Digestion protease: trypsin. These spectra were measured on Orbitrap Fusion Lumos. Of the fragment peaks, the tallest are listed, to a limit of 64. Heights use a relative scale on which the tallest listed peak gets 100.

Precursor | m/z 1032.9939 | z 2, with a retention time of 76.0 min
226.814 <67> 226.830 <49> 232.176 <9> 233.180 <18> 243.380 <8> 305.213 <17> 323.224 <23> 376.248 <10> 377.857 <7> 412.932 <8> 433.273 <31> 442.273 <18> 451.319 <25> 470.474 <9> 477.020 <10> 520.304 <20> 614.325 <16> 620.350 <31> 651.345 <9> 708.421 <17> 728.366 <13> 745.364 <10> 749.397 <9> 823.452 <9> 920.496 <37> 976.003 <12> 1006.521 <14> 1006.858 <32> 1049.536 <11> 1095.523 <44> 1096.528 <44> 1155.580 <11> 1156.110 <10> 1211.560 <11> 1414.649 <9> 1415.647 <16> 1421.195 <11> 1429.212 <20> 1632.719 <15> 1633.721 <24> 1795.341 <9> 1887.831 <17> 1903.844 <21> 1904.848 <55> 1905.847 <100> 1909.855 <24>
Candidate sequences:
- (tmtpro)-QSMGFDTNMEGGFLAR (probable)
Theoretical neutral mass: 2063.9729 Da
Backbone bonds with an ion: 6 of 15
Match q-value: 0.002
Residues whose order the peaks leave open: G4-D6, T7-M9, G11-R16
Peak labels:
620.35 y6
749.40 y7 +E
1095.52 y10 +TNM
1414.65 y13 +GFD
1632.72 y15 +SM
433.27 b1 +(tmtpro)-Q
520.30 b2 +S
651.35 b3 +M
305.21 intact tag
1096.53 y10 13C
1633.72 y15 13C